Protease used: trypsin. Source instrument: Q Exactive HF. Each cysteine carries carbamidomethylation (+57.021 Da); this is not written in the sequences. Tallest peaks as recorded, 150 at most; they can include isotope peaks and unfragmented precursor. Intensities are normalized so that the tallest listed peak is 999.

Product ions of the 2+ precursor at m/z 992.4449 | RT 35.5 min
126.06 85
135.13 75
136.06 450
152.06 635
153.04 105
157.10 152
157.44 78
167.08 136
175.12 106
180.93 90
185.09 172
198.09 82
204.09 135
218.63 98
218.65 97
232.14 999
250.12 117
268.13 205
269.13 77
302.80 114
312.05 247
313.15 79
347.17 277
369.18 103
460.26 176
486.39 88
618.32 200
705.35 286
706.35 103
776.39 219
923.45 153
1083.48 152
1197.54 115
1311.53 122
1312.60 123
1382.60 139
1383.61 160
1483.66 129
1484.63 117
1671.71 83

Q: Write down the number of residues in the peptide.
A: 20 amino acid residues.

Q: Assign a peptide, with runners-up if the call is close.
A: GSAPSTTANNCFASGTIN(+0.98)GR - 99%

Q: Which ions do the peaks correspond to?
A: internal-PS-CO = 157.10, internal-PS-H2O = 167.08, y1 = 175.12, internal-PS = 185.09, b3-H2O = 198.09, y2 = 232.14, b4 = 313.15, y3 = 347.17, y4 = 460.26, y6 = 618.32, y7 = 705.35, y7 13C = 706.35, y8 = 776.39, y9 = 923.45, y10 = 1083.48, y11 = 1197.54, y13 = 1382.60, y13 13C = 1383.61, y14 = 1483.66, y16 = 1671.71

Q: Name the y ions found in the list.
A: y1, y2, y3, y4, y6, y7, y8, y9, y10, y11, y13, y14 and y16.

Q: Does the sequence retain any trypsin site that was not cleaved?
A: No.

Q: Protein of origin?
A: Bulb-type lectin domain-containing protein (PROFUN_05874, A0A2P6NKS8, Planoprotostelium fungivorum), residues 531 to 550.